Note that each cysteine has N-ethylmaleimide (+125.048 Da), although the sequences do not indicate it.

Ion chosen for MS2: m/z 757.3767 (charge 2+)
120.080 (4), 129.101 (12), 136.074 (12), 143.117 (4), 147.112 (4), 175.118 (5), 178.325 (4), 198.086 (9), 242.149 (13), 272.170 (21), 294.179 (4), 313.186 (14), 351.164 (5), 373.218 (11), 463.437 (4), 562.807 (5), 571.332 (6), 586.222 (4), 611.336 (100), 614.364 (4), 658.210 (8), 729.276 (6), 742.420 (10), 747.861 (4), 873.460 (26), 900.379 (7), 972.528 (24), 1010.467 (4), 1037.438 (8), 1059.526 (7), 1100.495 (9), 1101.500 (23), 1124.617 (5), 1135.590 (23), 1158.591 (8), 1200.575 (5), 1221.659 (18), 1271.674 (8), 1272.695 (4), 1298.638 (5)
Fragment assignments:
136.074 → imm(Y)
175.118 → y1
198.086 → b3-H2O
272.170 → y2
373.218 → y3
614.364 → y5
742.420 → y6
873.460 → y7
900.379 → b8
972.528 → y8
1135.590 → y9
1298.638 → y10
Ranked matches:
  GSAYYVMQQLTPR, probability 99%
Calculated monoisotopic mass: 1512.7395 Da; Order taken from the database: G1-A3, Q9-L10

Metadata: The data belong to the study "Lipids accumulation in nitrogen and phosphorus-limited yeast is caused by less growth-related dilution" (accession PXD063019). Organisms in this study: Yarrowia lipolytica and Rhodotorula toruloides. Conditions of this sample: strain: IFO0880; material: cells; method: label-free data-dependent acquisition, Orbitrap Fusion Lumos. The enzyme used for digestion was trypsin. Fragmentation was done with HCD.